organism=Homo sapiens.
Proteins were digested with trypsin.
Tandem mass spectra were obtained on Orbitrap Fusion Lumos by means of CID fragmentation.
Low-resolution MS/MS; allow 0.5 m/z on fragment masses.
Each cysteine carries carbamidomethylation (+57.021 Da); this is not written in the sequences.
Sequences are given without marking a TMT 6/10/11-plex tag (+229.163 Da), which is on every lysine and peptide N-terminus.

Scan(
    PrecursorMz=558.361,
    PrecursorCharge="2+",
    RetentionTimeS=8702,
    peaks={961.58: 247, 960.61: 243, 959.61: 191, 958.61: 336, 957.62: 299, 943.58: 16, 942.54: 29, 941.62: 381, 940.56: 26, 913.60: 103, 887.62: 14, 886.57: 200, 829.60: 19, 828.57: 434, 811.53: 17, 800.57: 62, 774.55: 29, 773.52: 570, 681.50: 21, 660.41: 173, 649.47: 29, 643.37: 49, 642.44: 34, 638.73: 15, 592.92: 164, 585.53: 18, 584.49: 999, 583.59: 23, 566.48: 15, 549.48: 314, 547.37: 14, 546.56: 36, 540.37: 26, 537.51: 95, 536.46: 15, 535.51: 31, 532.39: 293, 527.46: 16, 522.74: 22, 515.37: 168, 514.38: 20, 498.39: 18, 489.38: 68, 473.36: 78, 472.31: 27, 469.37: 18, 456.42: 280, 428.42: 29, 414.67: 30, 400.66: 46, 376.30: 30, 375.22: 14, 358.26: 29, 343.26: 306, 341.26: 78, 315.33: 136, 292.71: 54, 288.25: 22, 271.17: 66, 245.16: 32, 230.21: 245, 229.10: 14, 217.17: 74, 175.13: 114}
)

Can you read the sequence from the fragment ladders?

The neutral mass of the precursor (m/z 558.361, 2+) is 1114.707 Da.

Starting from water plus a proton (19.018), the y series reads from the C-terminus:
y1 175.13: +156.11 = R
y2 288.25: +113.12 = L/I
y4 532.39: +244.14 = possibly D + E, or F + P, or L/I + M, or M(+15.99) + P (order not shown)
y5 660.41: +128.02 = Q
y6 773.52: +113.11 = L/I
Delta mass, final y ion to intact peptide (MH+): 342.19 = L/I with the terminal +229.16

b ions, from the N-terminus, starting at a proton (1.007):
b1 343.26: +342.25 = L/I with the terminal +229.16
b2 456.42: +113.16 = L/I
b3 584.49: +128.07 = Q
b4 681.50: +97.01 = P
b5 828.57: +147.07 = F
b6 941.62: +113.05 = L/I
Taking water and the last b ion from MH+ leaves 156.08 = R

The match is the peptide LLQPFLR. Its calculated mass is 1114.707 Da. The mass differences alone cannot distinguish L from I.

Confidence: 0.99
Matched peaks: 175.13 [y1] | 271.17 [y2-NH3] | 288.25 [y2] | 315.33 [a1] | 343.26 [b1] | 428.42 [a2] | 456.42 [b2] | 514.38 [y4-H2O] | 515.37 [y4-NH3] | 532.39 [y4] | 549.48 [precursor-H2O++] | 566.48 [b3-H2O] | 584.49 [b3] | 585.53 [b3 isotope] | 642.44 [y5-H2O] | 643.37 [y5-NH3] | 660.41 [y5] | 681.50 [b4] | 773.52 [y6] | 774.55 [y6 isotope] | 800.57 [a5] | 828.57 [b5] | 829.60 [b5 isotope] | 941.62 [b6] | 942.54 [b6 isotope]